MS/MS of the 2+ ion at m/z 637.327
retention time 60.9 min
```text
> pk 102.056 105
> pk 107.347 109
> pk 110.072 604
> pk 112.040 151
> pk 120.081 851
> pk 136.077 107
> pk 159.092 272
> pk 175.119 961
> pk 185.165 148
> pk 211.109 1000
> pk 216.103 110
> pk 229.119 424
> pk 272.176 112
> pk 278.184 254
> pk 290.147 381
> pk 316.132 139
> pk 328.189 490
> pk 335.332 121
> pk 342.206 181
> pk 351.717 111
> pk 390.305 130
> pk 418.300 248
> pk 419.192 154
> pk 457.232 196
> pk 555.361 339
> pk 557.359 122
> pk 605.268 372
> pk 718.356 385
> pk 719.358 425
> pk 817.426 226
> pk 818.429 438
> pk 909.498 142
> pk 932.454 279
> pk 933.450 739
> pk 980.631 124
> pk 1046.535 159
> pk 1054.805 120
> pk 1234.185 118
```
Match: [Acetyl]-SVLDVLWEDR
Probability: 99%
Bonds covered: 8 of 9
From protein: BBSome complex member BBS5 (Bbs5, Q9CZQ9)
Protein positions: 2-11
Protein's organism: Mus musculus
Precursor neutral mass: 1272.639 Da
Order not fixed by the main ion series: S1-V2
Assignments: 175.119 [y(1)]; 290.147 [y(2)]; 419.192 [y(3)]; 605.268 [y(4)]; 718.356 [y(5)]; 817.426 [y(6)]; 932.454 [y(7)]; 229.119 [b(2)]; 342.206 [b(3)]; 457.232 [b(4)]; 211.109 [b(2)-H2O]; 102.056 [a(1)]; 316.132 [int WE]; 328.189 [int VLD]; 159.092 [W immonium]

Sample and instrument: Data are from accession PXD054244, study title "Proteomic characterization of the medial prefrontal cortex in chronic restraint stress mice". The sample analysed here came from Mus musculus. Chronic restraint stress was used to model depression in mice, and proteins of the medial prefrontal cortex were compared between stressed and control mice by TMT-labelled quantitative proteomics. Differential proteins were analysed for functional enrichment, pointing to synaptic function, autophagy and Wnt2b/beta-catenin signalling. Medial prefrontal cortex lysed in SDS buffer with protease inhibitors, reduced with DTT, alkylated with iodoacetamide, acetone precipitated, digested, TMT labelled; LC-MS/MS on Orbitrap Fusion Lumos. The sample: material: medial prefrontal cortex. Protease used: trypsin. Instrument = Orbitrap Fusion Lumos.